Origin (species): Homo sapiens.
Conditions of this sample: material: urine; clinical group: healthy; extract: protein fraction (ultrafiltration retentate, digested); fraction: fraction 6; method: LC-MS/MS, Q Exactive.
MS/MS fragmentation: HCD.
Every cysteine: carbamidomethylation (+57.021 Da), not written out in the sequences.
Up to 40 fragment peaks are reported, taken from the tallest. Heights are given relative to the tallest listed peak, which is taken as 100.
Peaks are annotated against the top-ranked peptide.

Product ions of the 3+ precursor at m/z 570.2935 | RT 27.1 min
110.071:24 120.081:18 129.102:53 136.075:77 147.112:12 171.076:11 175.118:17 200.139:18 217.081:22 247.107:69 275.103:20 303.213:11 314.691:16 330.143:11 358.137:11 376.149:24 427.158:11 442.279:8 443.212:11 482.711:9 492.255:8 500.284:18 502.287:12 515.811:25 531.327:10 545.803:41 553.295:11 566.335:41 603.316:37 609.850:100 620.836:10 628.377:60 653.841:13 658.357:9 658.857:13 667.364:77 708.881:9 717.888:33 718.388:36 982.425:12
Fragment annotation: 147.112 = y1 +K; 303.213 = y2 +R; 531.327 = y4 +VE; 628.377 = y5 +P; 314.691 = y5++; 442.279 = y7++ +RV; 515.811 = y8++ +F; 566.335 = y9++ +T; 609.850 = y10++ +S; 667.364 = y11++ +D; 717.888 = y12++ +T; 275.103 = b2 +[Gln->pyro-Glu]-QY; 376.149 = b3 +T; 982.425 = b8; 129.102 = y1-H2O; 658.357 = y11-H2O++; 658.857 = y11-NH3++; 708.881 = y12-H2O++; 358.137 = b3-H2O; 482.711 = b8-H2O++; 247.107 = a2; 217.081 = int TD; 492.255 = int STFR; 120.081 = Imm-F; 136.075 = Imm-Y; 718.388 = y12++ 13C
Peptide candidates:
- [Gln->pyro-Glu]-QYTDSTFRVPVERK - firm
Theoretical neutral mass: 1707.8580 Da
Mass error: +0.4 ppm
Explained intensity: 76%
Protein: Ceruloplasmin (CP, P00450)
Residues whose order the peaks leave open: Q1-Y2, V11-E12